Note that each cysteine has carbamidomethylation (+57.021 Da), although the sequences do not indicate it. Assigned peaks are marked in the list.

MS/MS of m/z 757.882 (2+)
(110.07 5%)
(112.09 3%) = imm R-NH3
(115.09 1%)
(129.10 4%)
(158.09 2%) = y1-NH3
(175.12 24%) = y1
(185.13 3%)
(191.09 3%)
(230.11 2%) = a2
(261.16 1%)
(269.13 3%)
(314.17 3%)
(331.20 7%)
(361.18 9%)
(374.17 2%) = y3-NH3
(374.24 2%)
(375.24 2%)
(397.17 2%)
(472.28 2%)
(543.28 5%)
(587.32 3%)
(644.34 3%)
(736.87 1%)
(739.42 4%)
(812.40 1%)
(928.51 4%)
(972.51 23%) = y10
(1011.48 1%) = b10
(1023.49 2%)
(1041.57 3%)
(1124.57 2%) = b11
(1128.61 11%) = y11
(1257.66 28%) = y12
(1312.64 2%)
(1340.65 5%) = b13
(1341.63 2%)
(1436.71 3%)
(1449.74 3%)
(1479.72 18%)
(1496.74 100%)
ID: QEERPGGLSGLSER
Probability: 90%
Competing matches: -
Mods: none
Chemical formula: C61H103N21O24
Source protein: Transcriptional regulatory protein DevR (DosR) (devR6, A0ABY3ZCD7)
Position in protein: 155-168
Taxon: Streptomyces rimosus
Neutral mass: 1513.749 Da

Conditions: Sample organism: Streptomyces rimosus subsp. rimosus. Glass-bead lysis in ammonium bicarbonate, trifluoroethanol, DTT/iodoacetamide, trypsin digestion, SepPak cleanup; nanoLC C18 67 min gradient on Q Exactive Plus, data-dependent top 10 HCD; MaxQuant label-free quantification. Sample conditions: material: cells. Digestion: trypsin. Fragment m/z values are singly charged equivalents where a charge could be assigned, and as recorded otherwise.